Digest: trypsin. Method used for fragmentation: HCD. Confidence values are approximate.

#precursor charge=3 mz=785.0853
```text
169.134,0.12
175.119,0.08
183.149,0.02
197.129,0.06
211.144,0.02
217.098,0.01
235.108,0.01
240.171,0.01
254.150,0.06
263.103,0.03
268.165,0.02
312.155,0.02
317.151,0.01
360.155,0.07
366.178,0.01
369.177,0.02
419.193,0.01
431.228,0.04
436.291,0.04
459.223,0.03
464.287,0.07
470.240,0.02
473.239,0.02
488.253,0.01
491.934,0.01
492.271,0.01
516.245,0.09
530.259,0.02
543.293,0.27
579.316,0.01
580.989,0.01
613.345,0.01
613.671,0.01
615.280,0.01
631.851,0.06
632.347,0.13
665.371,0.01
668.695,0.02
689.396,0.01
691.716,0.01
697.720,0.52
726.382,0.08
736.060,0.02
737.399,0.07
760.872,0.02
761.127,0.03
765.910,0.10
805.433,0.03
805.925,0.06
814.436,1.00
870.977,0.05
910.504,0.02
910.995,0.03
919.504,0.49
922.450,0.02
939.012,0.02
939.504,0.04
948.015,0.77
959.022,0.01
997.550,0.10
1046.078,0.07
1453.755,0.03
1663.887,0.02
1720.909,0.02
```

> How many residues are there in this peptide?
Its length is 23 residues.

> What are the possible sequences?
FDPVGPLPGPNPILPGR[Methyl]GGPNDR
ID confidence: secure

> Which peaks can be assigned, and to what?
169.13 [PV-CO internal] | 175.12 [y1] | 183.15 [PL-CO internal] | 197.13 [PV internal] | 211.14 [PL internal] | 235.11 [a2] | 254.15 [PVG internal] | 263.10 [b2] | 268.17 [GPL internal] | 312.16 [DPV internal] | 360.16 [b3] | 366.18 [PGPN internal] | 369.18 [DPVG internal] | 431.23 [a4] | 459.22 [b4] | 464.29 [PVGPL internal] | 470.24 [y9 2+] | 488.25 [a5] | 516.25 [b5] | 615.28 [y6] | 631.85 [y12 2+] | 665.37 [y20 3+] | 697.72 [y21 3+] | 726.38 [b7] | 736.06 [y22 3+] | 737.40 [y14 2+] | 765.91 [y15 2+] | 805.93 [y16-NH3 2+] | 814.44 [y16 2+] | 870.98 [y17 2+] | 910.50 [y18-H2O 2+] | 911.00 [y18-NH3 2+] | 919.50 [y18 2+] | 922.45 [y9-NH3] | 939.01 [y19-H2O 2+] | 939.50 [y19-NH3 2+] | 948.02 [y19 2+] | 997.55 [y20 2+] | 1046.08 [y21 2+]